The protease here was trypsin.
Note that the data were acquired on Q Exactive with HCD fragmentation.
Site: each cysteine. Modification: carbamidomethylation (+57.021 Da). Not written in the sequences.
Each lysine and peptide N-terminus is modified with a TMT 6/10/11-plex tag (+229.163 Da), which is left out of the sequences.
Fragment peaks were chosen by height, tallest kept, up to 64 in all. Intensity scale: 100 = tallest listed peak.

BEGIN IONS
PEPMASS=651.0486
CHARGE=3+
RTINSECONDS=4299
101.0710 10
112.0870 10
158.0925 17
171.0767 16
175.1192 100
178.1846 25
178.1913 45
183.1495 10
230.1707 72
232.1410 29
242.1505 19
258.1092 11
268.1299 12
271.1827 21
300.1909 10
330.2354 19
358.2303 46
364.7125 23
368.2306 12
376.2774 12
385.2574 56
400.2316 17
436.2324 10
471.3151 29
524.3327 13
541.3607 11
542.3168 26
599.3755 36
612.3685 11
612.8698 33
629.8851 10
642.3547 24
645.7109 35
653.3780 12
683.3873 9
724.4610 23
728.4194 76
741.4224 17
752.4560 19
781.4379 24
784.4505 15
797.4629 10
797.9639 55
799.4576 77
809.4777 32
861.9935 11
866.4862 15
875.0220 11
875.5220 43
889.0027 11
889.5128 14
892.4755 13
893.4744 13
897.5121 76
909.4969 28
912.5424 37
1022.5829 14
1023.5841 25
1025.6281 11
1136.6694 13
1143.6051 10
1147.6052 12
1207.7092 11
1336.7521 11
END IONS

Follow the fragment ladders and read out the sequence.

Given a precursor m/z of 651.0486 and a charge of 3+, the neutral mass equals 1950.124 Da.

Reading the y ions from the C-terminus, with water plus a proton (19.018) as the start:
y1 175.1192: +156.1014 = R
y3 385.2574: +210.1382 = a mass that would fit L/I + P
y4 541.3607: +156.1033 = R
Step from the final y ion to the whole peptide (MH+): 1409.77 = a gap that this step does not resolve

With a proton (1.007) as the starting point, the b ladder from the N-terminus reads:
b1 358.2303: +357.2230 = Q with the terminal +229.16
b2 471.3151: +113.0848 = L/I
b3 599.3755: +128.0604 = Q
b4 728.4194: +129.0439 = E
b5 799.4576: +71.0382 = A
b6 912.5424: +113.0848 = L/I
b7 1025.6281: +113.0857 = L/I

The complement of y 541.3607 lies 385.15 from b 1025.6281: a gap that this step does not resolve

The steps fix QLQEALL<385.15>R<210.1382>R, where a mass stands for residues that they leave open. Each L may be isoleucine.

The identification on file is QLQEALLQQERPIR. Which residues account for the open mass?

QQE weighs 385.160, for the gap of 385.15.
PI weighs 210.137, for the gap of 210.1382.
The peptide's calculated mass is 1950.121 Da.

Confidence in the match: very high, 99%
Ion assignments: 101.0710 [imm. Q], 112.0870 [imm. R-NH3], 158.0925 [y1-NH3], 175.1192 [y1], 230.1707 [whole tag], 242.1505 [int(LQ)], 258.1092 [int(QE)], 271.1827 [y4++], 330.2354 [a1], 358.2303 [b1], 368.2306 [y3-NH3], 385.2574 [y3], 471.3151 [b2], 524.3327 [y4-NH3], 541.3607 [y4], 599.3755 [b3], 612.3685 [y10++], 653.3780 [y5-NH3], 728.4194 [b4], 781.4379 [b5-H2O], 797.4629 [y13++], 799.4576 [b5], 909.4969 [y7-NH3], 912.5424 [b6], 1022.5829 [y8-NH3], 1025.6281 [b7], 1136.6694 [b8-NH3]